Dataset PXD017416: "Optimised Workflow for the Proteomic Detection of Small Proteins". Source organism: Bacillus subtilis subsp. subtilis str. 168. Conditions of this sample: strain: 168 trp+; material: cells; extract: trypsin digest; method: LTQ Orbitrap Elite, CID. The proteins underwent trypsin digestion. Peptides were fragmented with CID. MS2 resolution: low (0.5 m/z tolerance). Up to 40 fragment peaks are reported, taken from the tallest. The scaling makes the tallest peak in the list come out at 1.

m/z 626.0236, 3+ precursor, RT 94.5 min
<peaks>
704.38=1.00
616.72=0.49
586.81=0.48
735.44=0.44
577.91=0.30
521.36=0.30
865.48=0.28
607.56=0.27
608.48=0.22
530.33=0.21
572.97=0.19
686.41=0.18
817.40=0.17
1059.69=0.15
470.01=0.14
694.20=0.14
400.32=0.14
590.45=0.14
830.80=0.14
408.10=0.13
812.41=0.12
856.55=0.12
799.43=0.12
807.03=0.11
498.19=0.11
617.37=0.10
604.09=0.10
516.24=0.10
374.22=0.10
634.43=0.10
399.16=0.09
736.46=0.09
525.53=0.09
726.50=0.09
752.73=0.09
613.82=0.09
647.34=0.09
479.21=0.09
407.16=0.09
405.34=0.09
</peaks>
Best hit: KLVGTGGLLGYLGTNDAVK
Match confidence: probable
Elemental formula: C84H142N22O26 | Monoisotopic mass: 1875.0466 Da | Precursor mass error: +1.3 ppm | Bonds covered: 4 of 18 | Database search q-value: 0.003 | Organism: Bacillus subtilis
Ion assignments:
b11-18^2: 521.36
b11^2: 530.33
b12^2: 586.81
y6: 647.34
y7-18: 686.41
y7: 704.38
b8: 726.50
y8-18: 799.43
b17-18^2: 807.03
y8: 817.40
b18-18^2: 856.55
b18^2 or y18-18^2: 865.48
b11: 1059.69